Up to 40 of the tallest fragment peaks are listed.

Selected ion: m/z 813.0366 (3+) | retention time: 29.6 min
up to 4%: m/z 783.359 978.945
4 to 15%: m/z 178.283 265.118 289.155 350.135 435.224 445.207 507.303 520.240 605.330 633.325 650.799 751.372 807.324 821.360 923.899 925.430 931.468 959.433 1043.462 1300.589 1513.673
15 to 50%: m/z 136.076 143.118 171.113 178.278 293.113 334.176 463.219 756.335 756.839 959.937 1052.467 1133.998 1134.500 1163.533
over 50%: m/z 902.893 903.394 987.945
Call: AVYEGIYEPDHPEADEDGFRK 99%
Formula: C108H153N27O38
Theoretical neutral mass: 2436.0870 Da
Precursor error: +0.4 ppm
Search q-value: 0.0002
From protein: Intracellular exo-alpha-(1->5)-L-arabinofuranosidase 1 (abfA, P94531)
Protein positions: 32-52
Observed mass: 2436.088 Da
Order not shown by the fragments: A1-V2, P9-D10, P12-D15, E16-D17, G18-K21
Annotated peaks: 903.394 = y15++ M+1, 902.893 = y15++, 987.945 = y17++, 756.839 = y13++, 1134.500 = y19++ M+1, 136.076 = imm Y, 1052.467 = y18++, 1133.998 = y19++, 756.335 = y19+++, 293.113 = internal YE, 143.118 = a2+, 463.219 = b4+, 334.176 = b3+, 959.937 = y16++ M+1, 1163.533 = y10+, 171.113 = b2+, 821.360 = y14++, 265.118 = internal YE-CO, 633.325 = b6+, 435.224 = a4+, 350.135 = internal YEG, 650.799 = y11++, 520.240 = b5+, 507.303 = y4+, 959.433 = y16++, 605.330 = a6+, 1043.462 = y18-H2O++, 1300.589 = y11+, 445.207 = b4-H2O+, 751.372 = y6+, 925.430 = b8+, 978.945 = y17-H2O++

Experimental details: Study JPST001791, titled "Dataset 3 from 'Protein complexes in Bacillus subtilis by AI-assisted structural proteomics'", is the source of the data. Sample organism: Bacillus subtilis subsp. subtilis str. 168. Peptides were generated by digestion with trypsin. Acquisition instrument: Orbitrap Fusion Lumos.